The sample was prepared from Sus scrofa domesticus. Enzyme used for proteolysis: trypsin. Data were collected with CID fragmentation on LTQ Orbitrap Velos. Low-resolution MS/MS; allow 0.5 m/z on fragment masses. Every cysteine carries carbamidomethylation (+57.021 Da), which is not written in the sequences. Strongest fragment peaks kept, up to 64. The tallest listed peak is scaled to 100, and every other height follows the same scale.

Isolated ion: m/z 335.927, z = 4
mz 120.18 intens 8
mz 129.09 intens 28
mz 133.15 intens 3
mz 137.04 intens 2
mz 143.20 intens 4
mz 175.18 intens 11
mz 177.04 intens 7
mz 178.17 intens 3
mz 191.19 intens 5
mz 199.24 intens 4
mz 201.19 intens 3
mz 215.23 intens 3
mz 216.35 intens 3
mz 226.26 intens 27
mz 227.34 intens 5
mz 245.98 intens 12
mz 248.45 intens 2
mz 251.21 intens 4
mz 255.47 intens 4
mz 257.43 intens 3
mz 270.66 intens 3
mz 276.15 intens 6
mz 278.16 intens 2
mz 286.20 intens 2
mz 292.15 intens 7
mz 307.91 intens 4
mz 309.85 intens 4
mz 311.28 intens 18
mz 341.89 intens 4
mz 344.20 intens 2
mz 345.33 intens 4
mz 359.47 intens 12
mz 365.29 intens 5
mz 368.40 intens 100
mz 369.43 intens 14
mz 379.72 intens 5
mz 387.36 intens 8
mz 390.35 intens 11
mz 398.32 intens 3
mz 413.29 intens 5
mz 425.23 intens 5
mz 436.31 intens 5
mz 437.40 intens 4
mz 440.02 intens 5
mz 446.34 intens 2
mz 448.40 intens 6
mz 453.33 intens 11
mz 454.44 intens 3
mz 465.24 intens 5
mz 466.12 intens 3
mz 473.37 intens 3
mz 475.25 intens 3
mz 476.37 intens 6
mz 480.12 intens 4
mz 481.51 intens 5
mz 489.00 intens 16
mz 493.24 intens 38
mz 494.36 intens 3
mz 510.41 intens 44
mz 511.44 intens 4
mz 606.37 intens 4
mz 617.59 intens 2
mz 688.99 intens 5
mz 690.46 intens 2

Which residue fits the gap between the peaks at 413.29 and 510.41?
gap=97.12; residue=proline (P); residue mass=97.05

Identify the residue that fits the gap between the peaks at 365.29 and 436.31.
Observed 71.02, residue mass 71.04, matched to alanine (A).

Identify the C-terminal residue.
That is arginine (R).

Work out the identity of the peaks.
368.40	y6++
510.41	y4
493.24	b5
489.00	y9++
245.98	y6+++
359.47	y6-H2O++
453.33	y8++
175.18	y1
120.18	immonium F
413.29	y3
436.31	b4
365.29	b3
511.44	y4 isotope
606.37	b6
494.36	b5 isotope

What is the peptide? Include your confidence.
1. CGFAGLPKPTHR [confident, 99%]